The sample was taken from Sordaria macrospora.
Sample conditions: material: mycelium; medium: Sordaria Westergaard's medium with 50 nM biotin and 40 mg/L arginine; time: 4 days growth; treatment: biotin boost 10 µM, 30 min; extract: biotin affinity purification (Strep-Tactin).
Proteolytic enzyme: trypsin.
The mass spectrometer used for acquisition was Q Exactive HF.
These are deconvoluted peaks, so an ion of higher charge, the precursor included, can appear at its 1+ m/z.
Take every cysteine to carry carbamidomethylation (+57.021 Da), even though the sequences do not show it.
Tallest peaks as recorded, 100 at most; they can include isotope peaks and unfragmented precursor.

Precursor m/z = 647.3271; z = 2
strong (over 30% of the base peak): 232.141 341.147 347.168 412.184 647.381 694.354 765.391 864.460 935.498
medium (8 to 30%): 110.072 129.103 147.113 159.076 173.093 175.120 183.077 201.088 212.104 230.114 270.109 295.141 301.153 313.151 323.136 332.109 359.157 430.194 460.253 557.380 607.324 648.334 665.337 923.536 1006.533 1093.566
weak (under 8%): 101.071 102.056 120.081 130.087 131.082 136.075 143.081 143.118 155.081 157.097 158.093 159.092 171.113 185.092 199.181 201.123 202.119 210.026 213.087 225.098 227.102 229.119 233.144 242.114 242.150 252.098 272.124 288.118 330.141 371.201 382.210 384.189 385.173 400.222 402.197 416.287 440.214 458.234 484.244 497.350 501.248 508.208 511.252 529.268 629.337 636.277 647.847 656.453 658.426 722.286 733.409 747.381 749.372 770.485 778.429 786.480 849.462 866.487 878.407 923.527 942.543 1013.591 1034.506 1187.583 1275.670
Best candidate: EASAAVASFIN[Deamidated]GR - very strong
Mods: deamidation on N11; Calculated monoisotopic mass: 1292.6361 Da; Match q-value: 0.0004; Protein match: Elongation factor 3 (SMACR_03040, A0A8S8ZNZ7); Organism: Sordaria macrospora
Ions assigned:
a1	102.056
imm F	120.081
int. AS-CO	131.082
int. AA	143.081
int. AV-CO	143.118
y1-NH3	158.093
int. AS	159.076
int. AV	171.113
a2	173.093
y1	175.120
b2-H2O	183.077
b2	201.088
int. IN[Deamidated]-CO	201.123
int. ASA-H2O	212.104
int. IN[Deamidated]	229.119
int. ASA	230.114
y2	232.141
y2 M+1	233.144
int. AAV	242.150
b3-H2O	270.109
b3	288.118
int. ASAA	301.153
y3-NH3	330.141
b4-H2O	341.147
y3	347.168
b4	359.157
a5	402.197
b5-H2O	412.184
b5	430.194
y4	460.253
b6-H2O	511.252
b6	529.268
y5	607.324
y6	694.354
y7-H2O	747.381
y7	765.391
y8	864.460
y9	935.498
y10	1006.533
y11	1093.566